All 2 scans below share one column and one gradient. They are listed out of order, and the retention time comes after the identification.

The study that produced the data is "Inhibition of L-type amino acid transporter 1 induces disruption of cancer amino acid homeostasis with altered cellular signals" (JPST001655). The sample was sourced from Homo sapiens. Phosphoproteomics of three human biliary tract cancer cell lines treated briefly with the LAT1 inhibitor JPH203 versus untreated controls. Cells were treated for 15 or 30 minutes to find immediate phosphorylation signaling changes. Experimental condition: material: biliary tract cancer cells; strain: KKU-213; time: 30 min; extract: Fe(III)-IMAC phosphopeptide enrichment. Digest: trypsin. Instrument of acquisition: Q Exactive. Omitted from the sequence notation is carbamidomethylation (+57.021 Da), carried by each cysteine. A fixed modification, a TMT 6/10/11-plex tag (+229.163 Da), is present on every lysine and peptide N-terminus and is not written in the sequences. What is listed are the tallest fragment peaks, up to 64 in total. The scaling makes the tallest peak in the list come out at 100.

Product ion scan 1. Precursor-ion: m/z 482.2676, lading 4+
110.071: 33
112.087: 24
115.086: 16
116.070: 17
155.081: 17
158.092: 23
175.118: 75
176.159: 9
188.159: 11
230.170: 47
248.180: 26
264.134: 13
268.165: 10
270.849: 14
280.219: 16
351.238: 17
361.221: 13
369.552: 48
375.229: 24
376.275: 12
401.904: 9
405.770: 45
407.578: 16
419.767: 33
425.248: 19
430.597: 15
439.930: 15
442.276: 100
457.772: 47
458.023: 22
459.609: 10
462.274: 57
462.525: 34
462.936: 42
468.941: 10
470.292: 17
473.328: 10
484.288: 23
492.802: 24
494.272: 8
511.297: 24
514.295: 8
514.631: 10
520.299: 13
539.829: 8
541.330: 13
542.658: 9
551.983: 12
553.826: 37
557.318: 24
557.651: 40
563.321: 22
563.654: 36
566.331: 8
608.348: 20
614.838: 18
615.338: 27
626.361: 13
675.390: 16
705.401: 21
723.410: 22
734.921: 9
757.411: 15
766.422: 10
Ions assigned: y1 175.118; y4 442.276; b3 2+ 351.238; b4 2+ 419.767; b5 2+ 484.288; b6 3+ 375.229; b7 3+ 407.578; b8 3+ 439.930; y1-NH3 158.092; y4-NH3 425.248; y5-H3PO4 511.297; y6-H3PO4 608.348; y7-H3PO4 705.401; b6-NH3 2+ 553.826; parent-H3PO4 4+ 457.772; int(PGL) 268.165; immonium H 110.071; immonium R-NH3 112.087; whole tag 230.170; parent-H3PO4 4+ M+1 458.023
Peptide: KGGHERPPS[+79.9663]PGLR (0.99)
Eluted at 36.6 min

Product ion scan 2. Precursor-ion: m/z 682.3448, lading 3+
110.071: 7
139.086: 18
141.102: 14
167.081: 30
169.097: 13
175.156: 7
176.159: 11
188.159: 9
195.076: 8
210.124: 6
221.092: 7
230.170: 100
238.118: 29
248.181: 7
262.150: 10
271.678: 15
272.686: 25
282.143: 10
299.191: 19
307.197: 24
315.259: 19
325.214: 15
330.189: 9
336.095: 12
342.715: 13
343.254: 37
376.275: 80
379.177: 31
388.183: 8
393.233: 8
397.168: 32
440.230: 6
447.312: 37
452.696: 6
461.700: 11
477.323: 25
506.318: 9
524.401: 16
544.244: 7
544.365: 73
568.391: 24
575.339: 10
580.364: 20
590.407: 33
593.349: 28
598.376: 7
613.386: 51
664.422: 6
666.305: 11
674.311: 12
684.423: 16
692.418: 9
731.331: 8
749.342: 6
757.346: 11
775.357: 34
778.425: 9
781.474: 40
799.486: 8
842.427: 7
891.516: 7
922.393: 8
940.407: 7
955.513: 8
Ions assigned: y1 376.275; y2 447.312; y3 544.365; y3 2+ 272.686; y6 2+ 440.230; b1 397.168; b6 940.407; y4-H3PO4 613.386; y4-H3PO4 2+ 307.197; y5-H3PO4 684.423; y5-H3PO4 2+ 342.715; y6-H3PO4 781.474; b4-H2O 674.311; b5-H2O 775.357; b6-H3PO4 842.427; b6-H2O 922.393; b7-H3PO4 955.513; int(PAS[+79.9663]) 336.095; int(PPTTM[+15.9949]) 544.244; whole tag 230.170
Peptide: S[+79.9663]PPTTM[+15.9949]LLPAS[+79.9663]PAK (0.99)
Eluted at 69.5 min